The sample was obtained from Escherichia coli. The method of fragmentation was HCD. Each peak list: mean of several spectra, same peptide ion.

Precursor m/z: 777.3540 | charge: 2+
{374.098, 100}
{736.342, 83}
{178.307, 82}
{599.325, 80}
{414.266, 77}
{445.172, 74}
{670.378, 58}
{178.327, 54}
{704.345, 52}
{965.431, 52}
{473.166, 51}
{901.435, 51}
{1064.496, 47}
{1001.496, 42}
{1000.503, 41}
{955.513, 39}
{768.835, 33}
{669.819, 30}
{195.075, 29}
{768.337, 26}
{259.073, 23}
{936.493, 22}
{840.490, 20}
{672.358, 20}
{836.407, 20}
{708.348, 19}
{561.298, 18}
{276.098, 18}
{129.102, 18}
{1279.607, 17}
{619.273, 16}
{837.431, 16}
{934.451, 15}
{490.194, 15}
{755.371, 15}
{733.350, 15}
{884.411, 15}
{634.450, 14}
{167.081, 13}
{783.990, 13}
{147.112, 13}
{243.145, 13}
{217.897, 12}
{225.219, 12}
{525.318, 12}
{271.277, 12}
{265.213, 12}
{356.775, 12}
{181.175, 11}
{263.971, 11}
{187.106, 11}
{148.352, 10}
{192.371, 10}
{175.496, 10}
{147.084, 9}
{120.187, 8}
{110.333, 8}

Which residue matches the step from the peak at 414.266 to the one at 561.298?
The difference is 147.032, which corresponds to methionine (M) with oxidation, residue mass 147.035.

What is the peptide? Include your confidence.
QM[Oxidation]DVVEQM[Oxidation]M[Oxidation]PGLK (confidence 0.99)

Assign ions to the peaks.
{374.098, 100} [b3-17]
{736.342, 83} [unknown]
{178.307, 82} [unknown]
{599.325, 80} [unknown]
{414.266, 77} [y4]
{445.172, 74} [unknown]
{670.378, 58} [unknown]
{178.327, 54} [unknown]
{704.345, 52} [unknown]
{965.431, 52} [y8]
{473.166, 51} [b4-17]
{901.435, 51} [y8-64]
{1064.496, 47} [y9]
{1001.496, 42} [y9-64+i]
{1000.503, 41} [y9-64]
{955.513, 39} [unknown]
{768.835, 33} [parent-17(2+)]
{669.819, 30} [unknown]
{195.075, 29} [unknown]
{768.337, 26} [parent-18(2+)]
{259.073, 23} [b2-17]
{936.493, 22} [unknown]
{840.490, 20} [unknown]
{672.358, 20} [unknown]
{836.407, 20} [y7]
{708.348, 19} [y6]
{561.298, 18} [y5]
{276.098, 18} [b2]
{129.102, 18} [y1-18]
{1279.607, 17} [unknown]
{619.273, 16} [unknown]
{837.431, 16} [unknown]
{934.451, 15} [unknown]
{490.194, 15} [b4]
{755.371, 15} [unknown]
{733.350, 15} [unknown]
{884.411, 15} [unknown]
{634.450, 14} [unknown]
{167.081, 13} [unknown]
{783.990, 13} [unknown]
{147.112, 13} [y1]
{243.145, 13} [unknown]
{217.897, 12} [unknown]
{225.219, 12} [unknown]
{525.318, 12} [unknown]
{271.277, 12} [unknown]
{265.213, 12} [unknown]
{356.775, 12} [unknown]
{181.175, 11} [unknown]
{263.971, 11} [unknown]
{187.106, 11} [unknown]
{148.352, 10} [unknown]
{192.371, 10} [unknown]
{175.496, 10} [unknown]
{147.084, 9} [unknown]
{120.187, 8} [unknown]
{110.333, 8} [unknown]

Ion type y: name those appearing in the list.
y1, y4, y5, y6, y7, y8 and y9.

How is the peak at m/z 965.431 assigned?
m/z: 965.431 | Ion: y8 | Description: the last 8 residues (EQMMPGLK), charge 1+

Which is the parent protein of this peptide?
Soluble lytic murein transglycosylase (slt, P0AGC3), residues 48 to 60.